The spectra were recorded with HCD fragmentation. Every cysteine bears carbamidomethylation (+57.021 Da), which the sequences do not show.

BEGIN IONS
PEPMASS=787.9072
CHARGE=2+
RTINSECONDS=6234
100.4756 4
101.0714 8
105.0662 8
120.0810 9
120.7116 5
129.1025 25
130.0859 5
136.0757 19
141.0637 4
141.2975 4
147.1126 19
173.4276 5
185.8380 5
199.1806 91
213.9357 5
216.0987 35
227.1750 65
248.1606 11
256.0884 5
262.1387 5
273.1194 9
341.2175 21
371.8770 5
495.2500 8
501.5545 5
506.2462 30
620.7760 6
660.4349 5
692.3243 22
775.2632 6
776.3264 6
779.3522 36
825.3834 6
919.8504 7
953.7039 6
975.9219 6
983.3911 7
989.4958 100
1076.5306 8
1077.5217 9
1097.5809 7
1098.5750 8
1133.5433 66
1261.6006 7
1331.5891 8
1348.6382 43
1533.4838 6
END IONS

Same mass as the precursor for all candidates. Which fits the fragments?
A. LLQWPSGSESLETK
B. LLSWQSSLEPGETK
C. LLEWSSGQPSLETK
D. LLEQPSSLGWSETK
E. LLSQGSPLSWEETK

Choose E, LLSQGSPLSWEETK.

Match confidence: 99%
Peak assignments: 101.0714 -> imm(Q), 129.1025 -> y_1-H2O, 130.0859 -> y_1-NH3, 147.1126 -> y_1, 199.1806 -> a_2, 216.0987 -> int. SQ, 227.1750 -> b_2, 248.1606 -> y_2, 273.1194 -> int. SQG, 495.2500 -> y_8²⁺, 506.2462 -> y_4, 692.3243 -> y_5, 779.3522 -> y_6, 989.4958 -> y_8, 1076.5306 -> y_9, 1133.5433 -> y_10, 1261.6006 -> y_11, 1348.6382 -> y_12